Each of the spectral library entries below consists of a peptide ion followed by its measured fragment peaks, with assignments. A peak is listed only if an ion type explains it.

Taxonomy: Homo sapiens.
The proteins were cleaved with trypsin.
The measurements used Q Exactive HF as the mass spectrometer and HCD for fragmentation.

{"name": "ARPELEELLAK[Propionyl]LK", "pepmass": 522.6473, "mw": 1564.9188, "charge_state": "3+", "mzs": [129.102, 147.113, 256.167, 260.197, 314.727, 369.250, 444.320, 454.242, 515.357, 567.327, 628.438, 696.368, 741.531, 825.413, 938.499], "intensities": [199, 150, 131, 142, 107, 260, 123, 386, 822, 396, 607, 576, 185, 999, 263], "ion": ["y1-H2O", "y1", "int(AK[Propionyl])", "y2", "y5++", "int(LAK[Propionyl])", "y3", "b4", "y4", "b5", "y5", "b6", "y6", "b7", "b8"]}
How sure: 0.90